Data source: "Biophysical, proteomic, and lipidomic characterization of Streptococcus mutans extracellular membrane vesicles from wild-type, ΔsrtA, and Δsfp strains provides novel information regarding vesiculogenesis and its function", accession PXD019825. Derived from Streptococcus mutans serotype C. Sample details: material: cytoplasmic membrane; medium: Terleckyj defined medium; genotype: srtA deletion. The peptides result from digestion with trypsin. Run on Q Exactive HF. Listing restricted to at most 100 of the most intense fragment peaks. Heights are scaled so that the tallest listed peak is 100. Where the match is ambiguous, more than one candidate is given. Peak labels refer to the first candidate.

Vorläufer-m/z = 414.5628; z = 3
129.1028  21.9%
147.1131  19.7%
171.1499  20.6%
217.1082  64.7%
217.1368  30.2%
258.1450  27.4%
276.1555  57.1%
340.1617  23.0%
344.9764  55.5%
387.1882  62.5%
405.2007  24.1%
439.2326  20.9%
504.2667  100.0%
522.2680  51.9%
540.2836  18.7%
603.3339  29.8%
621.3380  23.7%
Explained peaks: 147.1131 (y1); 276.1555 (y2); 405.2007 (y3); 504.2667 (y4); 603.3339 (y5); 340.1617 (b3); 439.2326 (b4); 540.2836 (b5); 129.1028 (y1-H2O); 258.1450 (y2-H2O); 387.1882 (y3-H2O); 522.2680 (b5-H2O); 621.3380 (b6-H2O)
Peptide call: TTHVTVVVEEK (99%)
Modifications: none | Molecular formula: C54H92N14O19 | Calculated monoisotopic mass: 1240.6663 Da | Matched intensity: 74% | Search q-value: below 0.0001 | Species: Streptococcus mutans | Precursor neutral mass: 1240.667 Da